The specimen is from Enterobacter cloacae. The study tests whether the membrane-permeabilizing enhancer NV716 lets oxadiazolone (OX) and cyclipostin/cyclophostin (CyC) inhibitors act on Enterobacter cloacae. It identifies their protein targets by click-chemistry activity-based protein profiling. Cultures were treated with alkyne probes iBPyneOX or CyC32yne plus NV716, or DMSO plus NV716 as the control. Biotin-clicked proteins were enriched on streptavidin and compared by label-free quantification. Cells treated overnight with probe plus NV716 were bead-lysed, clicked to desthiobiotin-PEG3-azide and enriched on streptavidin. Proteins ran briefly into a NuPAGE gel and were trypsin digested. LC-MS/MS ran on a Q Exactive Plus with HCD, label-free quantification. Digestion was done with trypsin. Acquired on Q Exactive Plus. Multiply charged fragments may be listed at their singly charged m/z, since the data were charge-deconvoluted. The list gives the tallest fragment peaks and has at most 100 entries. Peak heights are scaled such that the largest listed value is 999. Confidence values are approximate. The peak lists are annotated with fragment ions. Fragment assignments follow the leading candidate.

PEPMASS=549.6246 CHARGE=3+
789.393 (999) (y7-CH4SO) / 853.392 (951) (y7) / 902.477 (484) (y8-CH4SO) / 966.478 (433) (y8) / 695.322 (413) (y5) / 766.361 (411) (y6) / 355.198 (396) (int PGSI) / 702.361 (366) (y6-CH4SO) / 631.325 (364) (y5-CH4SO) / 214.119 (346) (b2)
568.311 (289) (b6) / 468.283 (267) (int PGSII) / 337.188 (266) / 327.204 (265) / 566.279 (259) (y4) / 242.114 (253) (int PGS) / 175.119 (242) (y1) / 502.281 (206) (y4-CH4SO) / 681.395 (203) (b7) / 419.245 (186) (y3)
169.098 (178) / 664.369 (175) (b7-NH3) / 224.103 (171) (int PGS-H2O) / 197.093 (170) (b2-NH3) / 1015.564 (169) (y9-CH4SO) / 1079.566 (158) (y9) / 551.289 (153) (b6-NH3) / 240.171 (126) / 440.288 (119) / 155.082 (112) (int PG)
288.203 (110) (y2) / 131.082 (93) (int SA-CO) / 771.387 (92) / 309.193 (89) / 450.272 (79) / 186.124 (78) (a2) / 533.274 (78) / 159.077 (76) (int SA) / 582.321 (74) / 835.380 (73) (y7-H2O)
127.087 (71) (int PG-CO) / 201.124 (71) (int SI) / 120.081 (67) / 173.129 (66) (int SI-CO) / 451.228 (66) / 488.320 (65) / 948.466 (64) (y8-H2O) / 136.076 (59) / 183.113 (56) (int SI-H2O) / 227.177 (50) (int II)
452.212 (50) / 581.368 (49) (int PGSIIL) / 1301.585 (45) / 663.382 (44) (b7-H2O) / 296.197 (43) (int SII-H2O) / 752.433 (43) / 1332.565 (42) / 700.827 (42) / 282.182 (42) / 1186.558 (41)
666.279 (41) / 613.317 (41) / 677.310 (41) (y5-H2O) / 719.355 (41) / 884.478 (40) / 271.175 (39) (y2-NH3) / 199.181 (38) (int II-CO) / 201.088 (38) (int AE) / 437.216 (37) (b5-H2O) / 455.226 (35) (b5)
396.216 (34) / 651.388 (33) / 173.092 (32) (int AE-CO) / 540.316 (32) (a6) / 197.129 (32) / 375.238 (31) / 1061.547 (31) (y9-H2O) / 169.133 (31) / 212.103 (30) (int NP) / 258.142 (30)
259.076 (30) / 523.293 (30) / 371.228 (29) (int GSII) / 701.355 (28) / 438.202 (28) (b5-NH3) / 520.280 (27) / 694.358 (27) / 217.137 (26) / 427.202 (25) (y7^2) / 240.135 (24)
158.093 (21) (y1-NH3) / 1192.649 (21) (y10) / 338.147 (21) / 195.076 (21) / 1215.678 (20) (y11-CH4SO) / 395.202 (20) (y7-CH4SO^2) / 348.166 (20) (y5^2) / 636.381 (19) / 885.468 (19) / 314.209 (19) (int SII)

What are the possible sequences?
VNPGSIILSAEM(+15.99)MLR - 0.98

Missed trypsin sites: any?
None were missed.